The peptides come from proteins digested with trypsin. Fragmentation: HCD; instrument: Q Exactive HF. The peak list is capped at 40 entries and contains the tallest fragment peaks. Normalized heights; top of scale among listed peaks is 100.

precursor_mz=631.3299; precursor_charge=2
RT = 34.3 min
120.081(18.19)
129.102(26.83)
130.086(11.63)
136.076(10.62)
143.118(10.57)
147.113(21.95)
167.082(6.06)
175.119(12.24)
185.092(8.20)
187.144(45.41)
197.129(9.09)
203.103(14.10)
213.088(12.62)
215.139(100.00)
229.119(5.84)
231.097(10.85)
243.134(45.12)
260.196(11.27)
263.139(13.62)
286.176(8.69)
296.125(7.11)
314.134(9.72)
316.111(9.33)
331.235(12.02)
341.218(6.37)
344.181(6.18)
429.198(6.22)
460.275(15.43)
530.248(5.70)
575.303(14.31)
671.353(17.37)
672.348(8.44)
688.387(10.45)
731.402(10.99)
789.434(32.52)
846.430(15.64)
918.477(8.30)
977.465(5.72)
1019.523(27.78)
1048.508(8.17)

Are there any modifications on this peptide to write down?
No.

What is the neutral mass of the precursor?
1260.645 Da, where the mass equals 2 times (m/z − 1.00728).

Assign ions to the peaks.
y1-H2O (129.102) | y1-NH3 (130.086) | y1 (147.113) | int(ET-CO) (203.103) | int(ET-H2O) (213.088) | a2 (215.139) | int(LD) (229.119) | int(ET) (231.097) | b2 (243.134) | y2 (260.196) | int(DEA) (316.111) | y3 (331.235) | b3 (344.181) | int(LDEA) (429.198) | y4 (460.275) | y5 (575.303) | y6 (688.387) | y7 (789.434) | y8 (918.477) | y9 (1019.523)

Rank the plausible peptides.
LETETLDEAIK [99%]

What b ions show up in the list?
b2 and b3.